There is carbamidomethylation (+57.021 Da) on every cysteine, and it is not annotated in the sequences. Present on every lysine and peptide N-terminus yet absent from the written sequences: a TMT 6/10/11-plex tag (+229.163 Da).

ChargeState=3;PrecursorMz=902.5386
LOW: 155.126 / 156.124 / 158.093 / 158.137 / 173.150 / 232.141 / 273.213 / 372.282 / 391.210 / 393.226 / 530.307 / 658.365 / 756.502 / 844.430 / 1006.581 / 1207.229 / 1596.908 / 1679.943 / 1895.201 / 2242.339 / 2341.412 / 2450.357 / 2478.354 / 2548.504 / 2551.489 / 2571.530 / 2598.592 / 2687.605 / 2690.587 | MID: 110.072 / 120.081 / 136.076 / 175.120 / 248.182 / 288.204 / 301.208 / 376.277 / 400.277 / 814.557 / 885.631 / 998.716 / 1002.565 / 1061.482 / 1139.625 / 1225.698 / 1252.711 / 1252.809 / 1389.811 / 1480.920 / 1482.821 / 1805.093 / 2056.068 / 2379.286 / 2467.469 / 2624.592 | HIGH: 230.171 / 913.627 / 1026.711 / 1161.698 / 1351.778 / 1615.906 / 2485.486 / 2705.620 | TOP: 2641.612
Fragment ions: 175.120 is y1+; 393.226 is y3+; 1225.698 is y9+; 301.208 is b1+; 400.277 is b2+; 814.557 is b4+; 913.627 is b5+; 1026.711 is b6+; 1252.809 is b8+; 1480.920 is b10+; 1895.201 is b12+; 158.093 is y1-NH3+; 1161.698 is y9-CH4SO+; 1389.811 is y11-CH4SO+; 1615.906 is y13-CH4SO+; 2242.339 is y17-CH4SO+; 2341.412 is y18-CH4SO+; 273.213 is a1+; 372.282 is a2+; 885.631 is a5+; 998.716 is a6+; 2705.620 is prec+; 120.081 is imm F; 230.171 is intact tag
Top hit: AVGKVIPELN(deam)GKLTGM(ox)AFR
P(correct): 98%
PTMs: deamidation on N10 and oxidation on M16; Formula: C114[13C]12H212N27[15N]3O32S; Protein match: Glyceraldehyde-3-phosphate dehydrogenase (GAPDH, P04406); Protein's organism: Homo sapiens

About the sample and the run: The sample analysed here came from Homo sapiens. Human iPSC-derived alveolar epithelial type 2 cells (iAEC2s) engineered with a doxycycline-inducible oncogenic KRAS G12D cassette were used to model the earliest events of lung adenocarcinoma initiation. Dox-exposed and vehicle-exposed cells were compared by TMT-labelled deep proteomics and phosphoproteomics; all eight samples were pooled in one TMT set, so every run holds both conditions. Experimental condition: strain: iPSC line with NKX2-1 GFP and SFTPC tdTomato reporters; material: iPSC-derived alveolar epithelial type 2 cells; genotype: doxycycline-inducible KRAS G12D in AAVS1; extract: whole proteome; tmt mix: doxycycline vs vehicle. Enzyme used for proteolysis: trypsin. Measurements were performed with Q Exactive HF-X as the instrument. Note that fragments of known charge are reported as if singly charged.